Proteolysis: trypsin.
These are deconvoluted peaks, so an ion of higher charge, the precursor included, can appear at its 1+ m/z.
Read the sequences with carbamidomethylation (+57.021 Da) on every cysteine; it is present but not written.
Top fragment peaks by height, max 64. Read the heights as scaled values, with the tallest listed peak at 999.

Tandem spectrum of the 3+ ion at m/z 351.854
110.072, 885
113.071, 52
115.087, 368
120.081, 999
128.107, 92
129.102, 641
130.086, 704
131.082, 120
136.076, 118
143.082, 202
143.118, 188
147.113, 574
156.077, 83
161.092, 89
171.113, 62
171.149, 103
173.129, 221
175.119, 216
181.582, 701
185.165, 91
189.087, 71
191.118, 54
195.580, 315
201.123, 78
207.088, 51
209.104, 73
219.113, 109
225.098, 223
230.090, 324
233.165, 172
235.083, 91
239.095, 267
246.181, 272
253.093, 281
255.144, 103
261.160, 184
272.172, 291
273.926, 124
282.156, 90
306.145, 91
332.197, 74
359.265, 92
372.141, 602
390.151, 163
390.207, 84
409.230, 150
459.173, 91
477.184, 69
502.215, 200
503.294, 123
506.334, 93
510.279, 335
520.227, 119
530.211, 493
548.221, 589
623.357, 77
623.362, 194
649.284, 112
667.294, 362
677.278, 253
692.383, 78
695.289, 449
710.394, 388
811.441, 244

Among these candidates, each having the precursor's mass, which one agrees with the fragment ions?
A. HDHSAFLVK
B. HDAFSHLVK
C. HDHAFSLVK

HDHSAFLVK, choice A. Match counts for b and y ions: 11 for A, 5 for B and 7 for C.

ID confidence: 0.99
Explained peaks: y1 147.113 | y2 246.181 | y3 359.265 | y4 506.334 | b2 253.093 | b3 390.151 | b3++ 195.580 | b4 477.184 | b4++ 239.095 | b5 548.221 | b6 695.289 | y1-H2O 129.102 | y1-NH3 130.086 | b2-H2O 235.083 | b3-H2O 372.141 | b4-H2O 459.173 | b4-H2O++ 230.090 | b5-H2O 530.211 | b6-H2O 677.278 | a2 225.098 | a5 520.227 | a6 667.294 | int(AF-CO) 191.118 | int(AF) 219.113 | int(FL-CO) 233.165 | int(FL) 261.160 | int(SAF) 306.145 | int(AFL) 332.197 | H immonium 110.072 | F immonium 120.081